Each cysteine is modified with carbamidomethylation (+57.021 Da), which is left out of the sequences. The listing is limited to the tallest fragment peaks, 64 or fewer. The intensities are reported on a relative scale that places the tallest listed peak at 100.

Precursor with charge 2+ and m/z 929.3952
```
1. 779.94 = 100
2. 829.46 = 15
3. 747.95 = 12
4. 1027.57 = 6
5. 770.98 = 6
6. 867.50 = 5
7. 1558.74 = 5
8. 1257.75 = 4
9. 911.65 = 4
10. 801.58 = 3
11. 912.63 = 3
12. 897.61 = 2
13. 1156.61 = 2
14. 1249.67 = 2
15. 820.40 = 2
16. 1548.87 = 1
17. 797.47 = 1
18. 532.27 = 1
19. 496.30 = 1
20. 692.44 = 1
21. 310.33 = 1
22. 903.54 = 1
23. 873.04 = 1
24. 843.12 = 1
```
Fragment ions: 310.33 is y2 +YK | 496.30 is y4 +GE | 867.50 is y7 +PNC | 1027.57 is y8 +C | 1156.61 is y9 +E | 1257.75 is y10 +T | 1558.74 is y13 +PGM[Oxidation] | 779.94 is y13^2 | 829.46 is y14^2 +V | 770.98 is y13-H2O^2
Candidate sequences:
#1 ISVPGM[Oxidation]TECPNCGEYK (confidence 0.90)
#2 ISVP[Oxidation]GMTECPNCGEYK (confidence 0.10)
The fragments leave the site open.
Chemical formula: C76H120N20O28S3; Bond coverage: 8 of 15; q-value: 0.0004; Source protein: Large ribosomal subunit protein bL32 (rpmF, A6QFY1); Species: Staphylococcus aureus

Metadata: Organism(s): Staphylococcus aureus subsp. aureus str. Newman. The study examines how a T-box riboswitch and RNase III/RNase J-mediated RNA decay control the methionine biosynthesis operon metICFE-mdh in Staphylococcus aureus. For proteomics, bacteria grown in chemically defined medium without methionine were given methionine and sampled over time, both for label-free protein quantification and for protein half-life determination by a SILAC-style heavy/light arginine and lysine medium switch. The proteins underwent trypsin digestion. Fragmentation type: CID. The fragment scans are low resolution (about ±0.5 m/z).